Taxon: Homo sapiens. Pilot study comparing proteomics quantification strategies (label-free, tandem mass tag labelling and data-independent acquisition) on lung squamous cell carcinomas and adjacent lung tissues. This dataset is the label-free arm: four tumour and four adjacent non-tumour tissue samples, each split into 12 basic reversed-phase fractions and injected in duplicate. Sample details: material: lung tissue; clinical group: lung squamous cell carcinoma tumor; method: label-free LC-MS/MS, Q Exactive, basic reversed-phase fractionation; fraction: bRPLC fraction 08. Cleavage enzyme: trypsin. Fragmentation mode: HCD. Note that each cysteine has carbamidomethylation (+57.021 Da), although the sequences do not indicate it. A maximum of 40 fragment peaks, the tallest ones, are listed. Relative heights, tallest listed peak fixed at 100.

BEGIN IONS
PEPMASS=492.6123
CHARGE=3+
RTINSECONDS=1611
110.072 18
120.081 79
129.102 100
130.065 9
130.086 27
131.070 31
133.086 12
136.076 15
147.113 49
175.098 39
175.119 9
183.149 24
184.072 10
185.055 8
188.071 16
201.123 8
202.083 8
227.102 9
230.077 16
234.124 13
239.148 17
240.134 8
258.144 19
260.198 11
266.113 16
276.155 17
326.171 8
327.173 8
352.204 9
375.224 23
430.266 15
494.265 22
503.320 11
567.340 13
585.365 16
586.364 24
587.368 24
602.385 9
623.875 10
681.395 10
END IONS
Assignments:
mz,ion
147.113,y1
276.155,y2
375.224,y3
503.320,y4
602.385,y5
567.340,y9^2
623.875,y10^2
681.395,y11^2
230.077,b2
129.102,y1-H2O
130.086,y1-NH3
258.144,y2-H2O
585.365,y5-NH3
202.083,a2
120.081,Imm-F
Best candidate: NDLDRLFVKVEK (prob. 99%)
Modified residues: none | Theoretical neutral mass: 1474.8144 Da | Matched intensity: 52% | Bond coverage: 8 of 11 | Protein: Cytoskeleton-associated protein 4 (CKAP4, Q07065) | Location: 586-597 | Precursor neutral mass: 1474.815 Da | Residues whose order the peaks leave open: D4-F7